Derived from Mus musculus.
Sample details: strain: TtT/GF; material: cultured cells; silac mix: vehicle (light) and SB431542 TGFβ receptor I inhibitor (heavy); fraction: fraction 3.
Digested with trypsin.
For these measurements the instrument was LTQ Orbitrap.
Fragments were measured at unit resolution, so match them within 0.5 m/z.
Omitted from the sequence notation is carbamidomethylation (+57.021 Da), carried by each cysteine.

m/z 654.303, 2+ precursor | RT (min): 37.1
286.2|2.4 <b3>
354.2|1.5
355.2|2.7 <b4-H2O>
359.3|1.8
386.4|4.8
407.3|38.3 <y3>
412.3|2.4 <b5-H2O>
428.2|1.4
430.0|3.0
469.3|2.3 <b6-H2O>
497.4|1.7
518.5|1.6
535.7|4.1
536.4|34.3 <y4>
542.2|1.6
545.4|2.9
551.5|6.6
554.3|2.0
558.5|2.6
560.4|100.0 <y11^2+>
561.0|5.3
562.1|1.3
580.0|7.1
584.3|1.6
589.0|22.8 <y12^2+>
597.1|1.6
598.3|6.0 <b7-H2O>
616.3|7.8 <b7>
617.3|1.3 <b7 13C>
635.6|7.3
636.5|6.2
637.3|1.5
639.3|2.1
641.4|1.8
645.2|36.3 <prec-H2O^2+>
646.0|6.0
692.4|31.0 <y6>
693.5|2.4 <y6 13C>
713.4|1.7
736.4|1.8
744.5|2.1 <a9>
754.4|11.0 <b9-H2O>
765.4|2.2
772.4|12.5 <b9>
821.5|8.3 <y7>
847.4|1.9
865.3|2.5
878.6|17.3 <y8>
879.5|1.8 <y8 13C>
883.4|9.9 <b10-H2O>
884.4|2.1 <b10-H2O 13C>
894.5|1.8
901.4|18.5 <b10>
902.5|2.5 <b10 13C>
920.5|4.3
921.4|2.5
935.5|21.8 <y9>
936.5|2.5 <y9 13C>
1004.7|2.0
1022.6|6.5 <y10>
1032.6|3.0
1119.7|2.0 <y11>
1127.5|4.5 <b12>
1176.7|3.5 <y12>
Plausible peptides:
* MGPSGGEGVEPER[Label:13C(6)], 0.99
Modified residues: a heavy SILAC label on R13
Formula: C46[13C]6H84N16O21S
Share of listed intensity explained: 80%
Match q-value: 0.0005
Measured neutral mass: 1306.591 Da